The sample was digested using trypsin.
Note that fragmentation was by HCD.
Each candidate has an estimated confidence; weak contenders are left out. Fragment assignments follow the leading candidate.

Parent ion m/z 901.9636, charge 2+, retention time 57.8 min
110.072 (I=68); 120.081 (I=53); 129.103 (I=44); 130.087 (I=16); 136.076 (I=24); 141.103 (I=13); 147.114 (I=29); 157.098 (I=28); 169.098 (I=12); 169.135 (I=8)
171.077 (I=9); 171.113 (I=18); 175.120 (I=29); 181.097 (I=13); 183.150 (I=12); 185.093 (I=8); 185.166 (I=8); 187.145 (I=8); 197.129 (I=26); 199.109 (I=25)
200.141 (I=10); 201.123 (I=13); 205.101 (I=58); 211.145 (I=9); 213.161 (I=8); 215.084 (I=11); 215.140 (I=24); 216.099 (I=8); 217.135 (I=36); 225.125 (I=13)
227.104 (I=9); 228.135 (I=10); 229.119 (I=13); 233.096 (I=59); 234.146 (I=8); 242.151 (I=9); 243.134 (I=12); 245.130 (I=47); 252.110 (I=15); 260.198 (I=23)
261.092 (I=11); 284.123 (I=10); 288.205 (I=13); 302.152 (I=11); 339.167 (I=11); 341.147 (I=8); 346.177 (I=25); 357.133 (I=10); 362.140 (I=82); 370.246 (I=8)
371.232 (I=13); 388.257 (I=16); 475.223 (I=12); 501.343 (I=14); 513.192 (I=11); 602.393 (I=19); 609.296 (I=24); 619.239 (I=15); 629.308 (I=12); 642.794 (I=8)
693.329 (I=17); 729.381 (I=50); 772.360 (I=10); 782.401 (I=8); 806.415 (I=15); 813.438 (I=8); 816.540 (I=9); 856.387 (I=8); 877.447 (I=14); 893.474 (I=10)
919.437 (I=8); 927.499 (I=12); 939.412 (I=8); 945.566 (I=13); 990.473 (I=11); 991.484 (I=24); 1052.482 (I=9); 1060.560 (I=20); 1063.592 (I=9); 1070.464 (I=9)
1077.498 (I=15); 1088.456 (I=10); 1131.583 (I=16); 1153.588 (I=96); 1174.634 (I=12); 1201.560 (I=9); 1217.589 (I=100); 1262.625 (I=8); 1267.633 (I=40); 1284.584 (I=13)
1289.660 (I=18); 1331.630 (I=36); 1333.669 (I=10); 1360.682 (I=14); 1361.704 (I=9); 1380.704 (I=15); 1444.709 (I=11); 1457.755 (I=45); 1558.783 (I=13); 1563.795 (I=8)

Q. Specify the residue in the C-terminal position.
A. Lysine, symbol K.

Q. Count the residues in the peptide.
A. It contains 16 residues.

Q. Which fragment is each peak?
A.
m/z 120.081: imm. F
m/z 729.381: y13²⁺
m/z 245.130: b2
m/z 1457.755: y13
m/z 129.103: y1-H2O
m/z 217.135: a2
m/z 147.114: y1
m/z 346.177: b3
m/z 260.198: y2
m/z 602.393: y5
m/z 1289.660: y11
m/z 388.257: y3
m/z 130.087: y1-NH3
m/z 501.343: y4
m/z 945.566: y8
m/z 371.232: y3-NH3
m/z 1284.584: b12-H2O
m/z 1558.783: y14
m/z 1174.634: y10
m/z 284.123: int(PAD)
m/z 1088.456: b10
m/z 1201.560: b11
m/z 370.246: y3-H2O

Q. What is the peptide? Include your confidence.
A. FPTPADNDETLTLQLK
Reliability: very strong, 99%
Other candidates: none found

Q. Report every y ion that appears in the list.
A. y1, y2, y3, y4, y5, y8, y10, y11, y13 and y14.